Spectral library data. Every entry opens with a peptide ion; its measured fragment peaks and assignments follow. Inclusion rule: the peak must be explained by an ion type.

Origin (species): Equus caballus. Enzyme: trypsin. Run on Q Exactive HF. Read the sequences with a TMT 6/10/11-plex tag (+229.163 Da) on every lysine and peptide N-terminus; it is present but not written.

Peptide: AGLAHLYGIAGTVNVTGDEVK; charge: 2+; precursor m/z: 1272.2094
110.072 8 imm. H
209.103 4 int AH
223.155 4 int HL-CO
230.170 61 whole tag
251.150 6 int HL
273.212 5 a1
301.207 10 b1
322.187 5 int LAH
358.228 17 b2
376.275 59 y1
443.318 17 a3
471.313 44 b3
475.344 29 y2
514.355 9 a4
542.350 71 b4
586.376 8 y3-H2O
604.386 51 y3
651.414 32 a5
668.882 3 b12-H2O 2+
679.408 100 b5
719.413 9 y4
764.498 16 a6
776.435 25 y5
792.492 58 b6
877.482 31 y6
927.561 8 a7
955.556 31 b7
976.552 11 y7
1012.577 28 b8
1073.570 3 y8-NH3
1090.594 21 y8
1097.667 12 a9
1125.663 26 b9
1189.667 8 y9
1196.700 16 b10
1253.719 5 b11
1263.212 6 parent-H2O 2+
1290.711 6 y10
1336.755 4 b12-H2O
1347.732 23 y11
1354.767 4 b12
1418.768 26 y12
1453.836 4 b13
1531.852 6 y13
1567.878 8 b14
1571.855 3 y14-NH3
1588.874 23 y14
1666.949 5 b15
1751.938 24 y15
1865.024 11 y16
1940.047 8 b18
2002.080 6 y17
2069.091 4 b19
2073.114 3 y18
Certainty: secure

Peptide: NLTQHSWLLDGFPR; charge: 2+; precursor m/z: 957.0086
110.072 11 imm. H
158.092 3 y1-NH3
175.119 10 y1
230.170 41 whole tag
255.145 25 y2-NH3
272.171 12 y2
316.218 7 a1
344.213 31 b1
429.302 11 a2
457.297 17 b2
476.261 100 y4
539.785 5 b7-H2O 2+
548.791 5 b7 2+
558.345 14 b3
591.288 5 y5
605.333 4 b8 2+
658.409 5 a4
668.392 3 b4-H2O
686.403 19 b4
704.372 4 y6
719.386 3 b10 2+
747.897 3 b11 2+
795.467 7 a5
817.457 5 y7
823.462 11 b5
910.495 9 b6
948.009 4 parent-H2O 2+
948.503 7 parent-NH3 2+
1003.536 8 y8
1090.568 12 y9
1096.573 4 b7
1209.659 4 b8
1227.626 11 y10
1338.662 3 y11-NH3
1355.685 7 y11
1437.768 10 b10
1456.731 11 y12
1569.816 5 y13
Certainty: secure